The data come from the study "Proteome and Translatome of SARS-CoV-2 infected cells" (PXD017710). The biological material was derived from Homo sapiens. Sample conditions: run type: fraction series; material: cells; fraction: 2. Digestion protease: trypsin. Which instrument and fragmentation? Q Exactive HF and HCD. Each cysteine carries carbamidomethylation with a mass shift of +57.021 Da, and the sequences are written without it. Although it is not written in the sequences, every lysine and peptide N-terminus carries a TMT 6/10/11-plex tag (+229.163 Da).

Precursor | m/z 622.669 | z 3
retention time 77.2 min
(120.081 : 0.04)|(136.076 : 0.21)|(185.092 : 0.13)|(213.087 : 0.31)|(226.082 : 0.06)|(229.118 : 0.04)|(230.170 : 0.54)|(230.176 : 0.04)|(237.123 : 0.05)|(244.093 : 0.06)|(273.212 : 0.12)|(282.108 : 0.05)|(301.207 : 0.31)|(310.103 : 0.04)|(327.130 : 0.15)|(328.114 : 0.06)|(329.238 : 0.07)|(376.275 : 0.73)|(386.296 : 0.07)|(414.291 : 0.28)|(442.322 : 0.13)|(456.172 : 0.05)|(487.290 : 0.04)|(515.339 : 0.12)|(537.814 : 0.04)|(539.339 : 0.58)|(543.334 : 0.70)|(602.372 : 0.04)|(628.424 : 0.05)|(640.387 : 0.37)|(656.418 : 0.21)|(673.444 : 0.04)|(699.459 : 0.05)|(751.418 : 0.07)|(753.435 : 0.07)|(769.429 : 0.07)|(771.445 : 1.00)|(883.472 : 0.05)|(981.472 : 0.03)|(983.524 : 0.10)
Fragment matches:
y1 +K 376.28
y2 +Y 539.34
y3 +T 640.39
y4 +E 769.43
y5 +N 883.47
b1 +A 301.21
b2 +L 414.29
b3 +E 543.33
b4 +L 656.42
b5 +D 771.45
b7 +PD 983.52
y4-H2O 751.42
y6-NH3 981.47
b5-H2O 753.44
a1 273.21
a2 386.30
a3 515.34
a4 628.42
internal-DP-CO 185.09
internal-DP 213.09
internal-NE-H2O 226.08
internal-LD 229.12
internal-NE 244.09
internal-PDN 327.13
internal-DPD 328.11
internal-PDNE 456.17
imm Y 136.08
whole tag 230.17
Candidate sequences:
1. ALELDPDNETYK (prob. 99%)
Modifications: only the fixed ones
Calculated mass: 1864.9824 Da
Intensity explained: 91%
Source protein: Small glutamine-rich tetratricopeptide repeat-containing protein alpha (SGTA, O43765)
Taxon: Homo sapiens